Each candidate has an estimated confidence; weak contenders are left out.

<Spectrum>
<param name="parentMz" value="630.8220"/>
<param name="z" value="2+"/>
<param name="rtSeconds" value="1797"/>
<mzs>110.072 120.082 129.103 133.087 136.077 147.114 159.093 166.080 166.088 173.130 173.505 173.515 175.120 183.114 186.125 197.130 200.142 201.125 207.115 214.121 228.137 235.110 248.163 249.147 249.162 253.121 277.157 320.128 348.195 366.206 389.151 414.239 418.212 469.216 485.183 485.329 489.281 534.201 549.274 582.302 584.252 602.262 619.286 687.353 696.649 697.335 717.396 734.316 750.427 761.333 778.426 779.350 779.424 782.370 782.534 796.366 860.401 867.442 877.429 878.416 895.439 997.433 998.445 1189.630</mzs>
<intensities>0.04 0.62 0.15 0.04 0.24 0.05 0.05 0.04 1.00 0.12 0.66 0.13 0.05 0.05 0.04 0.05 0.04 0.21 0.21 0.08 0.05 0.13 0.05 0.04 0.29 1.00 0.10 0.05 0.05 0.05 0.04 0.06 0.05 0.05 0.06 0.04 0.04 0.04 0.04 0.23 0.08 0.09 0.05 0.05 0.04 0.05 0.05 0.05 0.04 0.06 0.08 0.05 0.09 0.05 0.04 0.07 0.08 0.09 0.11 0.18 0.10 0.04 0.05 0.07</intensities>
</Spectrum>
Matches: {"YLSNGFGGVLSF": "probable"}
Modifications: none; Molecular formula: C60H85N13O17; Theoretical neutral mass: 1259.6186 Da; Precursor mass error: +8.6 ppm; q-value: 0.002; Protein match: Homocysteine/cysteine synthase (MET17, P06106); Protein positions: 336-347; Neutral mass: 1259.629 Da; Termini: one end was not made by the enzyme; Residues the ladder does not order: Y1-L2, S3-G8
Peaks accounted for: 253.121: y2, 166.088: y1, 120.082: imm(F), 249.162: a2, 136.077: imm(Y), 201.125: int. LS, 878.416: b9-NH3, 235.110: y2-H2O, 173.130: int. LS-CO, 877.429: b9-H2O, 277.157: b2, 895.439: b9, 867.442: a9, 214.121: int. GGV, 796.366: b8, 779.350: b8-NH3, 348.195: y3-H2O, 366.206: y3, 183.114: int. LS-H2O

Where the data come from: Sample organism: Saccharomyces cerevisiae. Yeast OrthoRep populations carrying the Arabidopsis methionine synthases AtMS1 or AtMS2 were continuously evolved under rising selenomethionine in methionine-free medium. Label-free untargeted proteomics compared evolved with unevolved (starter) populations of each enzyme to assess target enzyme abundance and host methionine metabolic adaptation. Sample details: method: nano C18 LC, Orbitrap Fusion DDA, label-free. Digestion of the proteins employed trypsin. MS2 fragmentation method: HCD.